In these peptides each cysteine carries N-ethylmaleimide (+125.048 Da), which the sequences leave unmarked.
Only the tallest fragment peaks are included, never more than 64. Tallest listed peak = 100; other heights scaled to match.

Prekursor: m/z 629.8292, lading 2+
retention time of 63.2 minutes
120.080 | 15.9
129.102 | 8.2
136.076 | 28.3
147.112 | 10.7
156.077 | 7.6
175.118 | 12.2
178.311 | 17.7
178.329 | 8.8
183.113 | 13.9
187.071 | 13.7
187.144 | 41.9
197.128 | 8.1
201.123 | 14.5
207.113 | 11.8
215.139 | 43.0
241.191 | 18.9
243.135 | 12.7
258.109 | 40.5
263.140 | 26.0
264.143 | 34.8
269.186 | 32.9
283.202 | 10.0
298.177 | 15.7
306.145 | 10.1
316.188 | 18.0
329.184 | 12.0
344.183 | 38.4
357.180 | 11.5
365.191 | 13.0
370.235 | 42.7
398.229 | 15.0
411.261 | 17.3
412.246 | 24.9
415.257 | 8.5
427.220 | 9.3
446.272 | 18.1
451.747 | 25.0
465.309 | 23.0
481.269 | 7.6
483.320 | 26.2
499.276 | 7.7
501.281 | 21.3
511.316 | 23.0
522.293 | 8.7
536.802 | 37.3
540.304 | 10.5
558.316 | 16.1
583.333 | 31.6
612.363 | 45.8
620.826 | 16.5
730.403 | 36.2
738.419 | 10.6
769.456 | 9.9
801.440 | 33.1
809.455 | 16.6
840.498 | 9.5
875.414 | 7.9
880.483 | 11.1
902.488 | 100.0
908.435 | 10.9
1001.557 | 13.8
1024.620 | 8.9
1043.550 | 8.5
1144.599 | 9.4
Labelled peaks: 175.118 y(1); 446.272 y(4); 583.333 y(5); 730.403 y(6); 801.440 y(7); 902.488 y(8); 451.747 y(8)²⁺; 1001.557 y(9); 501.281 y(9)²⁺; 536.802 y(10)²⁺; 187.071 b(2); 258.109 b(3); 357.180 b(4); 329.184 a(4); 620.826 p-H2O²⁺; 120.080 Imm-F
Top candidate: ADAVTAFHASLR
Certainty: 0.99
Could also be: n/a
Mods: none | Precursor mass error: -2.2 ppm | Backbone bonds with an ion: 8 of 11 | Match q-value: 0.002 | Observed mass: 1257.644 Da | Peptide ends: one end was not made by the enzyme | Order taken from the database: A1-D2, A9-L11

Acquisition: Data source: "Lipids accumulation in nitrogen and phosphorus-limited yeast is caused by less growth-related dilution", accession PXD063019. The study covers Yarrowia lipolytica and Rhodotorula toruloides. Experimental condition: strain: IFO0880; material: cells; method: label-free data-dependent acquisition, Orbitrap Fusion Lumos. Cleaved with trypsin. Dissociation method: HCD.